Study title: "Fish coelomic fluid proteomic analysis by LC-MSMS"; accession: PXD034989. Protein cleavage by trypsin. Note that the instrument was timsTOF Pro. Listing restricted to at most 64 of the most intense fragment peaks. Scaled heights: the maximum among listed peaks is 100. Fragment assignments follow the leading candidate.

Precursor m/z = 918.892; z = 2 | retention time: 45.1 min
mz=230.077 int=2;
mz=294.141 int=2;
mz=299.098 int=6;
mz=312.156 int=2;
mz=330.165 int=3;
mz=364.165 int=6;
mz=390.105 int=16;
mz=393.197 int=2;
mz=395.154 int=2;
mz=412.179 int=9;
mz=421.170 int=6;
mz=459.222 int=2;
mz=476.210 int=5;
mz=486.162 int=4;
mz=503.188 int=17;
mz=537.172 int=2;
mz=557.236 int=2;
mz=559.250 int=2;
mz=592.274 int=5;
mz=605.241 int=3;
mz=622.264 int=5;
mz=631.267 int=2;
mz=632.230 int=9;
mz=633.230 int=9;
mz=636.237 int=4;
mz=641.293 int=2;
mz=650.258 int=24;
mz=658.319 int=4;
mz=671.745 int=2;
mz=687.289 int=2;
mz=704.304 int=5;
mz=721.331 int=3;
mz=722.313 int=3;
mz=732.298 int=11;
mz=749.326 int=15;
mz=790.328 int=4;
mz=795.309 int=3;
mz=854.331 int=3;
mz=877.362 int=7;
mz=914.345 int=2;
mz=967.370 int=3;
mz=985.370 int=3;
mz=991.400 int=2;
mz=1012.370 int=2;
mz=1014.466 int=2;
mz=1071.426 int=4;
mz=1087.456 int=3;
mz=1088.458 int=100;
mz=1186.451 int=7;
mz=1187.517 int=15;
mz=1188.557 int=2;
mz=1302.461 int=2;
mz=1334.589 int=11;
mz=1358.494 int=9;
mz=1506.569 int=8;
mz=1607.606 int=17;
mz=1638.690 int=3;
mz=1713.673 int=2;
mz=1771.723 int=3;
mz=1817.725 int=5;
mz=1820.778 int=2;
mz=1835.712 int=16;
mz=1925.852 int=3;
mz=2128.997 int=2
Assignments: y4 476.210, y5 605.241, y7 790.328, y8 877.362, y9 991.400, y10 1088.458, y11 1187.517, y12 1334.589, b2 230.077, b3 390.105, b4 503.188, b5 650.258, b6 749.326, y10-NH3 1071.426, b4-NH3 486.162, b5-NH3 633.230, b6-NH3 732.298, b10-NH3 1087.456, a5 622.264, a6 721.331
Ranked matches:
1. DNC(+57.02)IFVPNSGQEDADR | 0.99
PTMs: carbamidomethylation on C3
Formula: C74H113N23O30S
Calculated mass: 1835.7744 Da
Share of listed intensity explained: 59%
Bonds covered: 10 of 15
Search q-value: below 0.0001
Precursor neutral mass: 1835.769 Da
Residues whose order the peaks leave open: D1-N2, G10-Q11, D13-R16